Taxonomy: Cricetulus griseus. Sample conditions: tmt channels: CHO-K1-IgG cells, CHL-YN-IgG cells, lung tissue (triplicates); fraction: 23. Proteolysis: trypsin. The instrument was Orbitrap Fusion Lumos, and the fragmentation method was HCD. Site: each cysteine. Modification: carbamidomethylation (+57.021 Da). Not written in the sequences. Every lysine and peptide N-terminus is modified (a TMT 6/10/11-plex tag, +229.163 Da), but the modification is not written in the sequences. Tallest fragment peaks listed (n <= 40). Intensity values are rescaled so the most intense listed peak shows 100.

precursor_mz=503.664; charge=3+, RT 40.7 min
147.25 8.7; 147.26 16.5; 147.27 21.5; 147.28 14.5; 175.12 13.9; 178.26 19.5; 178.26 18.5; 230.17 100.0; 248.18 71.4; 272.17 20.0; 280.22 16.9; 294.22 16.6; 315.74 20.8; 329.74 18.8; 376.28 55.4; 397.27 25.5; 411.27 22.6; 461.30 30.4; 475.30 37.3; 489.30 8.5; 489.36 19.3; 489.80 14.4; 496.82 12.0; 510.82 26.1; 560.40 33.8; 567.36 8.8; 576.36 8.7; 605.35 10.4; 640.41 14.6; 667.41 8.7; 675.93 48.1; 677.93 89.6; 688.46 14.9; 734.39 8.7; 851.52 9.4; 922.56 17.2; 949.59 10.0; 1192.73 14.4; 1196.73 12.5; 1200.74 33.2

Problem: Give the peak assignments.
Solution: 230.17 is intact tag, 294.22 is b1²⁺, 329.74 is b2²⁺, 376.28 is y1, 411.27 is b3²⁺, 475.30 is b4²⁺, 489.36 is y2, 510.82 is b5²⁺, 560.40 is y3, 567.36 is b6²⁺, 688.46 is y4, 851.52 is y5, 922.56 is y6, 949.59 is b4

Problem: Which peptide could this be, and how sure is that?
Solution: KAYQALK
Posterior probability: 0.98
Lower-ranked matches: none close

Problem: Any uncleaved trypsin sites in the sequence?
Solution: The peptide has 1, after K1.

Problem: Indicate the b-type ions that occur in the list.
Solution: b1, b2, b3, b4, b5 and b6.

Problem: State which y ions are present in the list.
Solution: y1, y2, y3, y4, y5 and y6.

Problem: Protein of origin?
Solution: Large ribosomal subunit protein uL30 (Rpl7l1, G3HR61), residues 22 to 28.